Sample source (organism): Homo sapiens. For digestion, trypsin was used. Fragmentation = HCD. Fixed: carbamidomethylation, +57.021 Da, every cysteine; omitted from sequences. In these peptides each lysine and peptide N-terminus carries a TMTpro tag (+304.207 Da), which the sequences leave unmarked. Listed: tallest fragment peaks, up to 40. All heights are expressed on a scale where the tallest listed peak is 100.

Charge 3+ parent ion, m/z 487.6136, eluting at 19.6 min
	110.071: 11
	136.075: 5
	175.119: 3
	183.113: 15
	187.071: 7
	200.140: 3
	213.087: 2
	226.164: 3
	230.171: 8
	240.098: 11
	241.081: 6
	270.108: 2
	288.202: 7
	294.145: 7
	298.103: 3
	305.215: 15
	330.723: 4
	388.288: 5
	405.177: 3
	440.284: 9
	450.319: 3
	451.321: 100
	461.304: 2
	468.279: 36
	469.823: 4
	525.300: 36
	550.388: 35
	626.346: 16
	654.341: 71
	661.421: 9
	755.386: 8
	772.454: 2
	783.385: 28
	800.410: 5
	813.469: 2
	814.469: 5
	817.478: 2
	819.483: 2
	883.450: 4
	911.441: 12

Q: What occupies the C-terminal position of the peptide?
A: It is lysine (K).

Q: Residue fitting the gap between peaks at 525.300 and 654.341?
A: They sit 129.041 apart, and that matches glutamate (E) (residue mass 129.043).

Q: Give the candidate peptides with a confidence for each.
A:
- YGEEQVK	99%

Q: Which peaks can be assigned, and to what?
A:
- imm Y, 136.075
- int(GE), 187.071
- y(1) 2+, 226.164
- whole tag, 305.215
- a(1), 440.284
- y(1), 451.321
- b(1), 468.279
- b(2), 525.300
- y(2), 550.388
- a(3), 626.346
- b(3), 654.341
- y(3)-NH3, 661.421
- a(4), 755.386
- b(4), 783.385
- a(5), 883.450
- b(5), 911.441

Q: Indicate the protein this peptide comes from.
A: F-BAR domain only protein 2 (FCHO2, Q0JRZ9), residues 104 to 110.

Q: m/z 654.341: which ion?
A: Peak m/z 654.341 -> b(3): the first 3 residues (YGE), charge 1+.